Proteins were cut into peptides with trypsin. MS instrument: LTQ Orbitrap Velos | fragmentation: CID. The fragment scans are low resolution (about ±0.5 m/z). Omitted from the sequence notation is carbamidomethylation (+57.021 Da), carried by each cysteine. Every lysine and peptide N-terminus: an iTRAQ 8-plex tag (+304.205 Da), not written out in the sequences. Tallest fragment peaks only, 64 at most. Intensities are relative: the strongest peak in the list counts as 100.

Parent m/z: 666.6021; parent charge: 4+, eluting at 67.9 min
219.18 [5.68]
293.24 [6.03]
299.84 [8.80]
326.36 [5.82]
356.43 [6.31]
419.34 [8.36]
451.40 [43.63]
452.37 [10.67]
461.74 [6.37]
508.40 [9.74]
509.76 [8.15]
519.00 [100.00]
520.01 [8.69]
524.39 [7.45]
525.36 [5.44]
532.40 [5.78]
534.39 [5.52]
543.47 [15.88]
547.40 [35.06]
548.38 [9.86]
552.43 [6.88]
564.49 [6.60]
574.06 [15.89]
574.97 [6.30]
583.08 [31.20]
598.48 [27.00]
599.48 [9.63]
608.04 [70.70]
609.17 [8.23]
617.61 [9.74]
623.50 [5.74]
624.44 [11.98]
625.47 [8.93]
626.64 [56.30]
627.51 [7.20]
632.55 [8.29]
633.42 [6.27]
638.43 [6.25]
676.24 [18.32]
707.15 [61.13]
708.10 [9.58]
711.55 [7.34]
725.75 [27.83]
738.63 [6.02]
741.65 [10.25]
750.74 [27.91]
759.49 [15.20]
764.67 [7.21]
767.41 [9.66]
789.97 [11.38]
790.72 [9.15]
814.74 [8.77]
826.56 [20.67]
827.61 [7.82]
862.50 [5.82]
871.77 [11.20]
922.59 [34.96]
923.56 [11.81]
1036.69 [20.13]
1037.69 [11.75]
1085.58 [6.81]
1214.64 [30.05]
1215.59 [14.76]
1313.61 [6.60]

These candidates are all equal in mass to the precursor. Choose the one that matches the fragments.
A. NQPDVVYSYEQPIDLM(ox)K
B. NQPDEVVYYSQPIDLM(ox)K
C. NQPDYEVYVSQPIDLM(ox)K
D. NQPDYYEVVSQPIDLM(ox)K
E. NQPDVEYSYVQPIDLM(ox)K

(D)

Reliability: 99%
Peaks accounted for:
451.40,y1
598.48,y2
299.84,y2^2+
711.55,y3
356.43,y3^2+
826.56,y4
1036.69,y6
519.00,y6^2+
583.08,y7^2+
626.64,y8^2+
676.24,y9^2+
725.75,y10^2+
789.97,y11^2+
871.77,y12^2+
419.34,b1
547.40,b2
759.49,b4
922.59,b5
1085.58,b6
543.47,b6^2+
1214.64,b7
608.04,b7^2+
1313.61,b8
707.15,b9^2+
750.74,b10^2+
814.74,b11^2+
617.61,y8-H2O^2+
741.65,b10-H2O^2+
452.37,y1 isotope
548.38,b2 isotope
599.48,y2 isotope
827.61,y4 isotope
923.56,b5 isotope
1037.69,y6 isotope
1215.59,b7 isotope